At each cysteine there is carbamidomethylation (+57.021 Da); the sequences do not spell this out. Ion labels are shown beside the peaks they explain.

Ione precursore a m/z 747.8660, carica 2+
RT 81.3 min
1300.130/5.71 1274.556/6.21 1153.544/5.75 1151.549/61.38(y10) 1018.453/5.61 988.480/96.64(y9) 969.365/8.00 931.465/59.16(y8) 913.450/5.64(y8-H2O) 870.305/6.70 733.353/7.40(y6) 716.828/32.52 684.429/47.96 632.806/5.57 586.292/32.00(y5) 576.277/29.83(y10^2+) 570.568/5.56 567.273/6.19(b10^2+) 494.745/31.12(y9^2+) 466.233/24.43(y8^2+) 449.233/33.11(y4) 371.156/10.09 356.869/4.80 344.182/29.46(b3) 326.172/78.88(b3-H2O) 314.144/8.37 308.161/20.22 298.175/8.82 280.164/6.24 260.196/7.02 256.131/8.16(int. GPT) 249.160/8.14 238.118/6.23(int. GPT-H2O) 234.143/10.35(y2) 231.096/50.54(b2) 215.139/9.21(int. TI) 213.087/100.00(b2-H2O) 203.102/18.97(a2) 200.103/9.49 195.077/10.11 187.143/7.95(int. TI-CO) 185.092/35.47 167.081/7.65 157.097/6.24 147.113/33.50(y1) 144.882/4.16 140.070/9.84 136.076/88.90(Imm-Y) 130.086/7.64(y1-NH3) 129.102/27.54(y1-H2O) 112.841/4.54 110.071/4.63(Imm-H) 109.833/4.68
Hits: {"ETIYGPTFHSQSK": 0.99}
Modifications: none
Calculated monoisotopic mass: 1493.7151 Da
Precursor mass error: +1.6 ppm
Bonds covered: 10 of 12
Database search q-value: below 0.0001
Protein match: Gamma-butyrobetaine dioxygenase (TRIADDRAFT_26039, B3RWF9)
Residues: 211-223
Observed mass: 1493.717 Da
Residues whose order the peaks leave open: E1-T2, P6-T7

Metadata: Source organism: Trichoplax sp. H2. Experimental condition: material: whole animals. Peptides were produced with trypsin as the protease. Peptides were fragmented with HCD and the spectra were recorded on Q Exactive.